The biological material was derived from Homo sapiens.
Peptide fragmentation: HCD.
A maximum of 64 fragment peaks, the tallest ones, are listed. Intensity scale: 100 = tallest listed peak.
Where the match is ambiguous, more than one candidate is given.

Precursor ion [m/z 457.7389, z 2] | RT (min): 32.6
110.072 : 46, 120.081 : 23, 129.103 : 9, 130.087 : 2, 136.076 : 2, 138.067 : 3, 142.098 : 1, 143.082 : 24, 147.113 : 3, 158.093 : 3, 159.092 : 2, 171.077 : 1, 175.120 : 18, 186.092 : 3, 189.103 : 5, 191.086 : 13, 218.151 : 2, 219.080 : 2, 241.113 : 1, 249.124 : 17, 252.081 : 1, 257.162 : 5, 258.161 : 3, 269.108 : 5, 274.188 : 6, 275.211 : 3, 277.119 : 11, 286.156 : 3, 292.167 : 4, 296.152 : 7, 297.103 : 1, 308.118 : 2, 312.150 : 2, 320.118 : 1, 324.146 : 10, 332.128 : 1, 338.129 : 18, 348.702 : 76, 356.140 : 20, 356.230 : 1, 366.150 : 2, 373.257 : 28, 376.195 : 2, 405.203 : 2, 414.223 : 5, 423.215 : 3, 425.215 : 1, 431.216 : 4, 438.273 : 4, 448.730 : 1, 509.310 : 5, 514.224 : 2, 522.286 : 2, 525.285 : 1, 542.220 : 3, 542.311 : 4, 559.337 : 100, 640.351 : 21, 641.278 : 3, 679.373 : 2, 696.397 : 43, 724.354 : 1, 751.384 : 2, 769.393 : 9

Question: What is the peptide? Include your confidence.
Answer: SMHWVVR - very strong, 99%

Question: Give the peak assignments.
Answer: imm. H (110.072), y1-NH3 (158.093), imm. W (159.092), y1 (175.120), a2 (191.086), b2 (219.080), int. MH-CO (241.113), y2-NH3 (257.162), int. WV-CO (258.161), int. MH (269.108), y2 (274.188), int. WV (286.156), int. HW-CO (296.152), int. HW (324.146), b3-H2O (338.129), y5++ (348.702), b3 (356.140), y3-NH3 (356.230), y3 (373.257), y6++ (414.223), int. HWV (423.215), parent-H2O++ (448.730), a4 (514.224), int. HWVV (522.286), b4 (542.220), y4-NH3 (542.311), y4 (559.337), y5-NH3 (679.373), y5 (696.397)

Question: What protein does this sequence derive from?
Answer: DnaJ homolog subfamily C member 12 (DNAJC12, Q9UKB3), residues 100 to 106.

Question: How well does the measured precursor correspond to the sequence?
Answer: Calculated m/z 457.7369 implies an error of +4.4 ppm.

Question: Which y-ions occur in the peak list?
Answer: y1, y2, y3, y4, y5 and y6.